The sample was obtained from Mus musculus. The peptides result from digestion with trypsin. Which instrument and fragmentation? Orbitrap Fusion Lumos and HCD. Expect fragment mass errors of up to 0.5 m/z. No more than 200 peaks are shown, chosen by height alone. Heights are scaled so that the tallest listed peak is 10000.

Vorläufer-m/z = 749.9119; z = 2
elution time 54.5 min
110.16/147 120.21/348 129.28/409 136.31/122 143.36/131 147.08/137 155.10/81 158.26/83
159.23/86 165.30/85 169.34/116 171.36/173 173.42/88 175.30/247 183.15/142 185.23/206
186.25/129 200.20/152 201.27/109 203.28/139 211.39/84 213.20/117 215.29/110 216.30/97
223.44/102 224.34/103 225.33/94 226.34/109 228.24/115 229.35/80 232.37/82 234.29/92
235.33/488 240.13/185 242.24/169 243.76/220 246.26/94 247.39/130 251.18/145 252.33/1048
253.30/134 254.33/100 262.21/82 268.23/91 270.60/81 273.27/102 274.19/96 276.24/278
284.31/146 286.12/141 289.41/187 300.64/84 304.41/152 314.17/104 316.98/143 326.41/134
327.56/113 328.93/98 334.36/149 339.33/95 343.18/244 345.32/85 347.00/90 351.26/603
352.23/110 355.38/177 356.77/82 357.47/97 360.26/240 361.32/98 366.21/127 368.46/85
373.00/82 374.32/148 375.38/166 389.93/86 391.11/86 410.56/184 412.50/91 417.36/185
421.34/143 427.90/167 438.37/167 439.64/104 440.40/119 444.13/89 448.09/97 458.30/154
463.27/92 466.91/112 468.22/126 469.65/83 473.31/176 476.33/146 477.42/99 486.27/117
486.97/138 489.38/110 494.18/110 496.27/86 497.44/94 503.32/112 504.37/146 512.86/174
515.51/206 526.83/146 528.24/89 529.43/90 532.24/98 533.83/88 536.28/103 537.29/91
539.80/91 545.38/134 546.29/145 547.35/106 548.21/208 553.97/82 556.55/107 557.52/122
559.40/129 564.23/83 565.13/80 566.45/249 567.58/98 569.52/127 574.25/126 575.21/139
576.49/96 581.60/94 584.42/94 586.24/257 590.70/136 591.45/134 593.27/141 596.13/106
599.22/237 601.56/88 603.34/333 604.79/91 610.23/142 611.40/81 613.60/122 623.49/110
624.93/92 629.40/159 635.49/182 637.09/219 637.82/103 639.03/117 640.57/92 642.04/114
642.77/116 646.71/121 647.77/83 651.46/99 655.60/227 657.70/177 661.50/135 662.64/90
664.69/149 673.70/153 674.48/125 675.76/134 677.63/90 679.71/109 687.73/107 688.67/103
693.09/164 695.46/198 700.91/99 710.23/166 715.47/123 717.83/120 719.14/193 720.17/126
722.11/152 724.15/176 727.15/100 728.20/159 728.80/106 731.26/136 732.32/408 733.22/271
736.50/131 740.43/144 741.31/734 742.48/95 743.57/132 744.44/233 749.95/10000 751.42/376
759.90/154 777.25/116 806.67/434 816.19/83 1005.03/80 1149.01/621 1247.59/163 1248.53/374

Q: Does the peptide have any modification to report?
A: No, none to report.

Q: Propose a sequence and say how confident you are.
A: NHVSQAIYLLANR [confident, 99%]

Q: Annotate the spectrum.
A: 110.16 = imm(H); 158.26 = y1-17; 175.30 = y1; 252.33 = b2; 351.26 = b3; 352.23 = b3 isotope; 360.26 = y3; 421.34 = b4-17; 438.37 = b4; 473.31 = y4; 566.45 = b5; 567.58 = b5 isotope; 741.31 = precursor-18^2+; 1149.01 = y10

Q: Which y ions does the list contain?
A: y1, y3, y4 and y10.

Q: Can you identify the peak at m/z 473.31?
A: It is y4 at m/z 473.31: the last 4 residues (LANR), charge 1+.

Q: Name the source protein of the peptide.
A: Protein rogdi homolog (Rogdi, Q3TDK6), residues 118 to 130.

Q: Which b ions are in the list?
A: b2, b3, b4 and b5.